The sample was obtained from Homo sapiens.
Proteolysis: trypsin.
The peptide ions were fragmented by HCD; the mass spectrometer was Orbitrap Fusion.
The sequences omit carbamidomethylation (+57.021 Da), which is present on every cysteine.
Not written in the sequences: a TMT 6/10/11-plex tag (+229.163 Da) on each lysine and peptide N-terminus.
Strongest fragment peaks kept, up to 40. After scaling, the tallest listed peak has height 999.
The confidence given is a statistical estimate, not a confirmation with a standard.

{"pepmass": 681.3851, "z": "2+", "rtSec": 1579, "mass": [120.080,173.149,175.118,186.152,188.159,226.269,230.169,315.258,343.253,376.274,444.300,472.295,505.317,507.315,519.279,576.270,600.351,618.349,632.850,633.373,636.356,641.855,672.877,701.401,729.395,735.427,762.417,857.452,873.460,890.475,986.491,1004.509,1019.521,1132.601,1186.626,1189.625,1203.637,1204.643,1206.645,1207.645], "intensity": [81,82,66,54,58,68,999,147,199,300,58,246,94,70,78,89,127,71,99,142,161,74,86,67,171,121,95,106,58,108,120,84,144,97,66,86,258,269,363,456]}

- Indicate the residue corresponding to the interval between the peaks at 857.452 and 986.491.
  They sit 129.039 apart, and that matches glutamate (E) (residue mass 129.043).

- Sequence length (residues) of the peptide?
  Number of residues: 7.

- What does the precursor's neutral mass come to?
  Take the m/z, subtract 1.00728, multiply what remains by 2, and you get 1360.756 Da.

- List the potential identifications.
  1. LEQEQEK: 0.99

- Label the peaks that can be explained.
  - 230.169: tag ion
- 376.274: y1
- 472.295: b2
- 343.253: b1
- 729.395: b4
- 315.258: a1
- 1019.521: y6
- 633.373: y3
- 600.351: b3
- 986.491: b6
- 890.475: y5
- 857.452: b5
- 762.417: y4
- 505.317: y2
- 672.877: p-NH3^2
- 701.401: a4
- 444.300: a2

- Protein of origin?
  Oxysterol-binding protein-related protein 1 (OSBPL1A, Q9BXW6), residues 433 to 439.